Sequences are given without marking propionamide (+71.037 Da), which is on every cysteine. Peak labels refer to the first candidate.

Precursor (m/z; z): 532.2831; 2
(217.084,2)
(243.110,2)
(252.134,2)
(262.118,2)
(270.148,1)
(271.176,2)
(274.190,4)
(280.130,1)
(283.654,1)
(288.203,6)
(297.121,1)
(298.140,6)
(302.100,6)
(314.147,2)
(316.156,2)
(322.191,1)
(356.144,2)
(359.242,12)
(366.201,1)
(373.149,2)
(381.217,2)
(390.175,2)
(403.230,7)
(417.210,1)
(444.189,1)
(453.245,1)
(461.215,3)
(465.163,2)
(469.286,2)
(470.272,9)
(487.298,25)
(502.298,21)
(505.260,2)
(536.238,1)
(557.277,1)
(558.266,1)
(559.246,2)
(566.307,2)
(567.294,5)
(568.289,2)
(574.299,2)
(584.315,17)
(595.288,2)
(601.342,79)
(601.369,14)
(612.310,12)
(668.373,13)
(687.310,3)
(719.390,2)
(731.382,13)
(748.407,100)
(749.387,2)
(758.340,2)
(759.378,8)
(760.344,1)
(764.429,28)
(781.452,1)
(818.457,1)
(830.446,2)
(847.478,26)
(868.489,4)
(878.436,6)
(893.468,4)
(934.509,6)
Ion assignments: y2 = 288.203 | y3 = 359.242 | y4 = 487.298 | y5 = 601.342 | y6 = 748.407 | y7 = 847.478 | y8 = 934.509 | b2 = 217.084 | b3 = 316.156 | y2-NH3 = 271.176 | y4-H2O = 469.286 | y4-NH3 = 470.272 | y5-NH3 = 584.315 | y6-NH3 = 731.382 | y6-NH3++ = 366.201 | y7-NH3 = 830.446 | b3-H2O = 298.140 | b5-H2O = 559.246 | b6-H2O = 687.310 | b7-H2O = 758.340 | int. NQ = 243.110 | int. FN = 262.118 | int. NQA = 314.147 | int. FNQ = 390.175 | int. FNQA = 461.215
Candidate: ESVFNQAIR [high]
Modified residues: none; Chemical formula: C46H74N14O15; Theoretical neutral mass: 1062.5458 Da; Mass error: +5.5 ppm; Intensity explained: 66%; Cleavages seen: 7 of 8; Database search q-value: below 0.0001; Protein match: Cytoplasmic FMR1-interacting protein 2 (CYFIP2, Q96F07); Residues: 468-476; Species: Homo sapiens; Specificity: one end was not made by the enzyme; Stretches of unproven order: I8-R9

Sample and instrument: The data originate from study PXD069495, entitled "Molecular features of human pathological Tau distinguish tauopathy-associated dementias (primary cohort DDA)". The sample analysed here came from Homo sapiens. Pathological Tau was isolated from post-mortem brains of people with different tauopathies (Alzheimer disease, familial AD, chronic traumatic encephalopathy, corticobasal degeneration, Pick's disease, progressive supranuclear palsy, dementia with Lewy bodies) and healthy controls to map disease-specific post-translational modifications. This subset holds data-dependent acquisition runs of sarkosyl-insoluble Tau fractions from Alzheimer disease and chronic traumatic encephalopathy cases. Conditions of this sample: material: cerebral cortex; clinical group: chronic traumatic encephalopathy; extract: sarkosyl-insoluble fraction. The proteins were cleaved with trypsin. The measurements were made on timsTOF Pro.